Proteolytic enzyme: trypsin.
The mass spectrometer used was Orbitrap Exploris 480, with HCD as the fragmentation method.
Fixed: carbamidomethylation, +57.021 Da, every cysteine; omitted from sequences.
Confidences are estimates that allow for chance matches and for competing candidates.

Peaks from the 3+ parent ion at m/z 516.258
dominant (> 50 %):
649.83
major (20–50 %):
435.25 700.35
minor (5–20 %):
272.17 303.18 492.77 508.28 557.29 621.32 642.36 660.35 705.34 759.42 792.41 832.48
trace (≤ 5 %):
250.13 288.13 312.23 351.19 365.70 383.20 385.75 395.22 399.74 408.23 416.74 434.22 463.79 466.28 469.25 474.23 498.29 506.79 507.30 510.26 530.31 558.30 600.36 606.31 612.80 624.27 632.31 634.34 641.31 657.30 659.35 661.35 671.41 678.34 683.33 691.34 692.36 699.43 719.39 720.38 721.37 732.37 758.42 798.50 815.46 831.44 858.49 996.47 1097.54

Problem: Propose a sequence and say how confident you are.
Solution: FTGQEDARPLEQR
Assignment confidence: 99%
Other possibilities: -

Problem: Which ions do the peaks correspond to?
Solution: b3-H2O 288.13 | y2 303.18 | y7^2 435.25 | y8^2 492.77 | p-H2O^3 510.26 | y9^2 557.29 | y10-NH3^2 612.80 | y10^2 621.32 | y11-NH3^2 641.31 | y5 642.36 | y11^2 649.83 | y12-H2O^2 691.34 | y12^2 700.35 | b10-H2O 1097.54

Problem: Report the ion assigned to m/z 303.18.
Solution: m/z 303.18, ion y2, the last 2 residues (QR), charge 1+.

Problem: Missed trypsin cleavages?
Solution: No site was missed.

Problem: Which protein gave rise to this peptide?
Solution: Type VI secretion system-associated protein (MXAN_4807, Q1D305), residues 40 to 52.

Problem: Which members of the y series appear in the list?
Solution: y2, y5, y7, y8, y9, y10, y11 and y12.